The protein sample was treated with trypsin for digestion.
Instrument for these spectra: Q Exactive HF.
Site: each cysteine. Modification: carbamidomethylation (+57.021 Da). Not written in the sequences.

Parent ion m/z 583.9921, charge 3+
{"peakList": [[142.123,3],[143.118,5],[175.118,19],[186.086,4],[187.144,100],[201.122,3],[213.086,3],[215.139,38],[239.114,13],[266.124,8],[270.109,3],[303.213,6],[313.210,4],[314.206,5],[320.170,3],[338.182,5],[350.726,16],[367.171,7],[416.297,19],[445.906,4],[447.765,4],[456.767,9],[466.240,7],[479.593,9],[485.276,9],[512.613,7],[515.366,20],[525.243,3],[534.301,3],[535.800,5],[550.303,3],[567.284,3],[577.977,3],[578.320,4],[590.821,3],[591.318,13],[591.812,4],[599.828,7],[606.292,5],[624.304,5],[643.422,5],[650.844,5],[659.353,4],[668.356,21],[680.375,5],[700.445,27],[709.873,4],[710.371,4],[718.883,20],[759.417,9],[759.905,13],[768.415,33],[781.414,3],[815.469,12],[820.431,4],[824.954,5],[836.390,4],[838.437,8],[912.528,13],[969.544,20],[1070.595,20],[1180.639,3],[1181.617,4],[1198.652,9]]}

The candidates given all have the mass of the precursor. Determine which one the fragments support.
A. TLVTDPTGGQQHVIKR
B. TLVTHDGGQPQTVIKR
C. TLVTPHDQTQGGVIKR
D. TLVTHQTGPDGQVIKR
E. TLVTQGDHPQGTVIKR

Which one? D, TLVTHQTGPDGQVIKR. Matched fragment ions of the b and y series: 10 for A, 12 for B, 10 for C, 25 for D and 10 for E.

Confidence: confident
Labelled peaks: {"y1": 175.118, "y2": 303.213, "y3": 416.297, "y4": 515.366, "y5": 643.422, "y6": 700.445, "y6^2+": 350.726, "y7": 815.469, "y8": 912.528, "y8^2+": 456.767, "y9": 969.544, "y9^2+": 485.276, "y10": 1070.595, "y10^2+": 535.800, "y11": 1198.652, "y11^2+": 599.828, "y12^2+": 668.356, "y13^2+": 718.883, "y13^3+": 479.593, "y14^2+": 768.415, "y14^3+": 512.613, "y15^2+": 824.954, "b2": 215.139, "b3": 314.206, "b6": 680.375, "b7": 781.414, "b8": 838.437, "y8-H2O^2+": 447.765, "y11-H2O": 1180.639, "y11-NH3": 1181.617, "y11-H2O^2+": 590.821, "y11-NH3^2+": 591.318, "y12-H2O^2+": 659.353, "y13-H2O^2+": 709.873, "y13-NH3^2+": 710.371, "y14-H2O^2+": 759.417, "y14-NH3^2+": 759.905, "b5-H2O": 534.301, "b8-H2O": 820.431, "a2": 187.144, "precursor-NH3^3+": 578.320, "internal-GQ": 186.086, "internal-VT": 201.122, "internal-PD": 213.086, "internal-TH": 239.114, "internal-HQ": 266.124, "internal-GPD": 270.109, "internal-VTH-H2O": 320.170, "internal-VTH": 338.182, "internal-THQ": 367.171, "internal-VTHQ": 466.240}